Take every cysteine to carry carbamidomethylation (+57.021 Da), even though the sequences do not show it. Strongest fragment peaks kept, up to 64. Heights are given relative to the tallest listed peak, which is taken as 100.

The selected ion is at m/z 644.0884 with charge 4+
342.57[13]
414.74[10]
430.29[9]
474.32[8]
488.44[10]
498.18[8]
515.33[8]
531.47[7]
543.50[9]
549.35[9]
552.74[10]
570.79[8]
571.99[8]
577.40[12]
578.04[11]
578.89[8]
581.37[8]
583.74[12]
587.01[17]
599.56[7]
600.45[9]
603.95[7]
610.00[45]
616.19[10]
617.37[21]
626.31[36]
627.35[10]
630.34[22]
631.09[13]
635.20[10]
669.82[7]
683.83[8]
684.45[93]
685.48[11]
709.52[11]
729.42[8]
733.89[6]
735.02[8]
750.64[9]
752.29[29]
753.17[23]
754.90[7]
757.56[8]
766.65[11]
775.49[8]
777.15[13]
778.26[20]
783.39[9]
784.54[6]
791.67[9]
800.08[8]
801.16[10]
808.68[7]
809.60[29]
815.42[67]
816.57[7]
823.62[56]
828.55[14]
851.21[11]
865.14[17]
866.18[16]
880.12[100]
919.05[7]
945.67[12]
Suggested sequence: SGRDALEVFEEAINNIMPVLEVK
Match confidence: almost certain, 99%
Also possible: none
Monoisotopic mass: 2572.3207 Da | Mass error: +1.5 ppm | Bond coverage: 11 of 22 | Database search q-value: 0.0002 | Source protein: Small ribosomal subunit protein uS7 (rpsG, A6QEJ8) | Location: 54-76 | Taxon: Staphylococcus aureus | Neutral mass: 2572.324 Da
Peak assignments:
mz,ion
414.74,b8++
488.44,y4 or b9++
552.74,b10++
600.45,b6
617.37,b11++
626.31,y11-H2O++
684.45,y6
685.48,y6 isotope
709.52,b13++
729.42,b7
766.65,b14++
800.08,y14++
815.42,y7
816.57,y7 isotope
823.62,b15++
828.55,b8
880.12,b16++
945.67,b17++

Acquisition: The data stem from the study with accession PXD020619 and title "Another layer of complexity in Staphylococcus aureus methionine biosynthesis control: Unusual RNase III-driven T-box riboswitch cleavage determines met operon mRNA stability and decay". The biological material was derived from Staphylococcus aureus subsp. aureus str. Newman. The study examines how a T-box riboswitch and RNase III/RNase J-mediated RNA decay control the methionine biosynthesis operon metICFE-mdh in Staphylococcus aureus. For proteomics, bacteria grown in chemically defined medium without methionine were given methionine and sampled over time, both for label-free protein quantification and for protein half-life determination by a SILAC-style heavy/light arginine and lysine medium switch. Peptides were produced with trypsin as the protease. The method of fragmentation was CID. Fragment masses are of low resolution, good to about 0.5 m/z.